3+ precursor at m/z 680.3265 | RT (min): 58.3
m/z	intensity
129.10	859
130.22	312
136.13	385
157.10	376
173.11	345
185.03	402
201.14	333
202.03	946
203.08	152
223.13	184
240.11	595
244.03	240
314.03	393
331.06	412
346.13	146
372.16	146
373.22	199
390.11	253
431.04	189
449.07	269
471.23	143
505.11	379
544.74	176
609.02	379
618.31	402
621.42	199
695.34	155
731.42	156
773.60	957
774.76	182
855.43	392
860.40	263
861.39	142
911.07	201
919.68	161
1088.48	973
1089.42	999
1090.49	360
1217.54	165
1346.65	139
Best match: SNEYSIEKPMEILDQDK
Match confidence: 0.99
Mods: none | Matched intensity: 58% | Bond coverage: 10 of 16 | Neutral mass: 2037.958 Da | Stretches of unproven order: S1-N2, S5-E7, P9-M10, Q15-K17
Annotated peaks: y1-H2O 129.10; imm. Y 136.13; b2-NH3 185.03; b2 202.03; y2-H2O or y4-H2O²⁺ 244.03; b3-NH3 314.03; b3 331.06; y3-H2O 372.16; y3-NH3 373.22; y3 390.11; y4 505.11; y9²⁺ 544.74; y10²⁺ 609.02; y5 618.31; y6 731.42; y13²⁺ 773.60; y7 860.40; y7 iso1 861.39; y15²⁺ 919.68; y9 1088.48

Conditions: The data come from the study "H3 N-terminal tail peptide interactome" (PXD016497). The sample under study is from Xenopus laevis. Experimental condition: material: egg extract; extract: biotinylated H3.3 N-terminal tail peptide pull-down, streptavidin beads. Protein cleavage by trypsin. MS2 spectra: HCD, acquired on Orbitrap Fusion. MS2 resolution: low (0.5 m/z tolerance).